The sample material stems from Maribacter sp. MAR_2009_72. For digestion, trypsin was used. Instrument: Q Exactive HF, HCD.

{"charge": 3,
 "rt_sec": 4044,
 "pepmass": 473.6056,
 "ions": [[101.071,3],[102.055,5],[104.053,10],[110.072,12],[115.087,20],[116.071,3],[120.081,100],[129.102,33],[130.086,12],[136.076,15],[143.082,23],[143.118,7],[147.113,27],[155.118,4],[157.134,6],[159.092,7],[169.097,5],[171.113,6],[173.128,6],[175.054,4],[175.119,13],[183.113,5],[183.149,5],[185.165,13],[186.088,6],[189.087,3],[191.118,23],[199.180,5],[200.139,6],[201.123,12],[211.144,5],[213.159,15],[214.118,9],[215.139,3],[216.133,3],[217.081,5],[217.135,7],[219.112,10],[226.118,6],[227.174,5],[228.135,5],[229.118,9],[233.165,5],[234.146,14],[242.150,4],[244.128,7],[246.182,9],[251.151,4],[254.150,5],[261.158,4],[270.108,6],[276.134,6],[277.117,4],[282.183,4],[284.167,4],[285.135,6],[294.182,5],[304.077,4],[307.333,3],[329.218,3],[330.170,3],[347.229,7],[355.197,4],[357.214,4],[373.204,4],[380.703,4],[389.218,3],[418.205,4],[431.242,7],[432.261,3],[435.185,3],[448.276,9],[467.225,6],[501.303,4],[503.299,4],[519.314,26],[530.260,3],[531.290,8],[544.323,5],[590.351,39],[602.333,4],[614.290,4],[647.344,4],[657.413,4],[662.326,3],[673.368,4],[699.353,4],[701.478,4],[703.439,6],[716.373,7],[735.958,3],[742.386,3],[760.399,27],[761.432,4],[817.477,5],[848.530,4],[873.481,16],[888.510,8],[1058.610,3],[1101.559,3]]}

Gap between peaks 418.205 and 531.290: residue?
Gap of 113.085 observed, consistent with residue mass 113.084 for leucine or isoleucine (L/I).

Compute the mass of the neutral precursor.
Applying (m/z − 1.00728) × 3 yields 1417.795 Da.

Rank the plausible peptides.
AAAFGLANIAATLSK [secure, 99%]

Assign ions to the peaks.
* 115.087 = a(2)
* 120.081 = immonium F
* 129.102 = y(1)-H2O
* 130.086 = y(1)-NH3
* 143.082 = b(2)
* 143.118 = int(GL-CO)
* 147.113 = y(1)
* 171.113 = int(GL)
* 173.128 = int(LS-CO)
* 183.113 = int(LS-H2O)
* 186.088 = int(AN)
* 191.118 = int(AF-CO)
* 200.139 = int(NI-CO)
* 201.123 = int(LS)
* 214.118 = b(3)
* 215.139 = int(TL)
* 216.133 = y(2)-H2O
* 219.112 = int(AF)
* 226.118 = int(AAT-H2O)
* 228.135 = int(NI)
* 234.146 = y(2)
* 242.150 = int(GLA)
* 244.128 = int(AAT)
* 276.134 = int(AFG)
* 329.218 = y(3)-H2O
* 347.229 = y(3)
* 357.214 = int(IAAT)
* 389.218 = int(AFGL)
* 418.205 = b(5)
* 448.276 = y(4)
* 501.303 = y(10)^2
* 503.299 = a(6)
* 519.314 = y(5)
* 531.290 = b(6)
* 590.351 = y(6)
* 602.333 = b(7)
* 703.439 = y(7)
* 716.373 = b(8)
* 817.477 = y(8)
* 888.510 = y(9)

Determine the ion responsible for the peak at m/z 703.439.
The peak at m/z 703.439 is assigned to y(7), which represents the last 7 residues (IAATLSK), charge 1+.

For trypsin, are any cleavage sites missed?
Zero missed sites.